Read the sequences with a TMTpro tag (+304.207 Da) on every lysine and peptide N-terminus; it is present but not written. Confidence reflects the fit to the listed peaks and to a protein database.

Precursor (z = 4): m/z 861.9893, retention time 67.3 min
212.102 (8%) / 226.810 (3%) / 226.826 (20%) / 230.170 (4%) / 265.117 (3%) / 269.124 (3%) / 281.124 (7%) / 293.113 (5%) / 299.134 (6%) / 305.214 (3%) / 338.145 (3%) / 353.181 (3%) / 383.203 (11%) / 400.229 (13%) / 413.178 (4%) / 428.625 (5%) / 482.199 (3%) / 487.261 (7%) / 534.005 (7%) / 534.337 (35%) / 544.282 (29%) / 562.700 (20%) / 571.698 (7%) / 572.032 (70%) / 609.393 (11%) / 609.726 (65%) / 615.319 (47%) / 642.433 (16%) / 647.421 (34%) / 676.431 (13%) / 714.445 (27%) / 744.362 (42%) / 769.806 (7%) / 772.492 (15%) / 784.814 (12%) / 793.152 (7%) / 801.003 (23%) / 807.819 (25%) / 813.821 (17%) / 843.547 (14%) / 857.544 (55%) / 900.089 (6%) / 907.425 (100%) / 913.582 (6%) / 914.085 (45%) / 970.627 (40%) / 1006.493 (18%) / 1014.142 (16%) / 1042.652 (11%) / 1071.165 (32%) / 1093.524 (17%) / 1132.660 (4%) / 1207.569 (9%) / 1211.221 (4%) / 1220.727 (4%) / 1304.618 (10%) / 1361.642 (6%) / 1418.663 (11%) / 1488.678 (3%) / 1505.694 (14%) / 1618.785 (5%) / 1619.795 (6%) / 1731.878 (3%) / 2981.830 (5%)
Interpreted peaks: y3 +PQR at 400.229, y4 +S at 487.261, y5 +G at 544.282, y6 +A at 615.319, y7 +E at 744.362, y8 +Y at 907.425, y9 +V at 1006.493, y10 +S at 1093.524, y11 +N at 1207.569, y12 +P at 1304.618, y13 +G at 1361.642, y14 +G at 1418.663, y15 +S at 1505.694, y16 +L at 1618.785, y17 +I at 1731.878, b3^2 +KKN at 642.433, b3^3 at 428.625, b5^2 +PY at 772.492, b6^2 +G at 801.003, b6^3 at 534.337, b7^2 +I at 857.544, b7^3 at 572.032, b8^2 +I at 914.085, b8^3 at 609.726, b9^2 +L at 970.627, b9^3 at 647.421, b10^2 +S at 1014.142, b10^3 at 676.431, b11^2 +G at 1042.652, b12^2 +G at 1071.165, b12^3 at 714.445, b14^3 +PN at 784.814, b15^3 +S at 813.821, y3-NH3 at 383.203, y15-NH3 at 1488.678, b15-H2O^2 at 1211.221, int NP at 212.102, int YE-CO at 265.117, int GPN at 269.124, int PNS-H2O at 281.124, int YE at 293.113, int PNS at 299.134, tag ion at 305.214, y16 iso1 at 1619.795
Candidate: KKNPYGIILSGGPNSVYEAGSPQR
Reliability: very high, 99%
Monoisotopic mass: 3443.9347 Da | Precursor error: -1.9 ppm | Cleavages seen: 18 of 23 | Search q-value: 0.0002 | Organism: Bdellovibrio bacteriovorus

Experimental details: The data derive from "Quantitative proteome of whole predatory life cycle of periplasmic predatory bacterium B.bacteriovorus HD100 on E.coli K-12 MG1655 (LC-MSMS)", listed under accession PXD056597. Biological source: Bdellovibrio bacteriovorus HD100. Sample conditions: strain: HD100 and K-12 MG1655; material: cell pellet; genotype: wild type; medium: Ca/HEPES buffer. Enzymatic digestion was performed using trypsin. For these measurements the instrument was Orbitrap Fusion Lumos.